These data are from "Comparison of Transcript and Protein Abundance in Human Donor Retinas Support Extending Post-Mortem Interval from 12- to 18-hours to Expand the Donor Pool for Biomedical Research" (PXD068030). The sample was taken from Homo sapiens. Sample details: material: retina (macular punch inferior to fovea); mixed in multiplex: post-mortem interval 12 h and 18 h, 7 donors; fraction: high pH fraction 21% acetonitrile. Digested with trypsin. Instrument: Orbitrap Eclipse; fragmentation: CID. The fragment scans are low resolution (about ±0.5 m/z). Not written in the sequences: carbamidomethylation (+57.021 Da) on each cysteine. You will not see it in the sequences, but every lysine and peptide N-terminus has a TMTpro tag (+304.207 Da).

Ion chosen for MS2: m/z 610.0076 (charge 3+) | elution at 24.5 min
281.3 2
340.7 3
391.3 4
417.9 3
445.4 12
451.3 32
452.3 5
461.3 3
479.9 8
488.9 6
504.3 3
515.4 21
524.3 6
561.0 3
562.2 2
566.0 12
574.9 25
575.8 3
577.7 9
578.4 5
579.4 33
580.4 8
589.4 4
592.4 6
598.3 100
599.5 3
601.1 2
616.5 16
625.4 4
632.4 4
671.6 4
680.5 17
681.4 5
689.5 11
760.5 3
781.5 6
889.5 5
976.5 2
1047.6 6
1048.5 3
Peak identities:
451.3,y1
579.4,y2
680.5,y3
340.7,y3++
781.5,y4
391.3,y4++
504.3,b2
632.4,b3
760.5,b4
889.5,b5
445.4,b5++
976.5,b6
488.9,b6++
1047.6,b7
524.3,b7++
574.9,b8++
625.4,b9++
689.5,b10++
461.3,y6-H2O++
479.9,b6-H2O++
515.4,b7-H2O++
566.0,b8-H2O++
616.5,b9-H2O++
452.3,y1 M+1
580.4,y2 M+1
681.4,y3 M+1
1048.5,b7 M+1
Assignment: AQQQESATTQK
Confidence: secure
Molecular formula: C64[13C]14H132N18[15N]4O27
Bond coverage: 9 of 10
Precursor neutral mass: 1827.001 Da
Cleavage: one end was not made by the enzyme
Stretches of unproven order: A1-Q2